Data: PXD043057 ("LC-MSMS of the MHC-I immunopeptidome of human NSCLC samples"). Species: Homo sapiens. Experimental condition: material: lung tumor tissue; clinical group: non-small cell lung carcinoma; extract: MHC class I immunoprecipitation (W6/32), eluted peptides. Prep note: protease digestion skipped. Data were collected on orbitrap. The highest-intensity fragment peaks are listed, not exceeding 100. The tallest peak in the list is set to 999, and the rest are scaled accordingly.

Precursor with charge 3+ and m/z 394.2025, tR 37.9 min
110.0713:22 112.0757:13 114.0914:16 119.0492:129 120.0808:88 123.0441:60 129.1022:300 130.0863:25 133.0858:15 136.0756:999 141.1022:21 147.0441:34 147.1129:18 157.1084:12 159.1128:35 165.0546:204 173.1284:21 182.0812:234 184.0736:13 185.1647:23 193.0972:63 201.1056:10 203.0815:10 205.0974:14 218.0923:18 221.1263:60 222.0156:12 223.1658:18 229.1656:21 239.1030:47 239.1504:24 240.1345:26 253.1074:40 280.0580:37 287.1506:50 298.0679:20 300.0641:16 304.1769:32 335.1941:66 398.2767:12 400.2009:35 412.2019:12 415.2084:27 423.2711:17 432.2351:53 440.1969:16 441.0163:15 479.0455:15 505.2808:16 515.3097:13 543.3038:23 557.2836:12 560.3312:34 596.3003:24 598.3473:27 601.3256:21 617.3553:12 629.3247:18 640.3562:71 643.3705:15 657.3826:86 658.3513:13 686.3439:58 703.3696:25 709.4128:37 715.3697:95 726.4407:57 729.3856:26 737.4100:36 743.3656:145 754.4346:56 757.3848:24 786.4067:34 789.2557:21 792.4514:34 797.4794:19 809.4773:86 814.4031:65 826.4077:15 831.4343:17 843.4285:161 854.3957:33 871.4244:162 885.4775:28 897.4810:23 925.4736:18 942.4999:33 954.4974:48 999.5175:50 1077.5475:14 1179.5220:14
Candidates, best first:
- KQFRPPMGGY (prob. 99%)
Mods: none
Calculated mass: 1179.5859 Da
Precursor mass error: -0.2 ppm
Intensity explained: 41%
Bond coverage: 6 of 9
Residues the ladder does not order: K1-R4
Peak identities: y1 182.0812; y2 239.1030; b4 560.3312; b5 657.3826; b6 754.4346; b7 885.4775; b8 942.4999; b9 999.5175; b2-H2O 239.1504; b2-NH3 240.1345; b2-H2O^2+ 120.0808; b4-NH3 543.3038; b5-NH3 640.3562; b6-NH3 737.4100; b8-NH3 925.4736; a2 229.1656; a6 726.4407; internal QFR 432.2351; internal PPMGG 440.1969; immonium Y 136.0756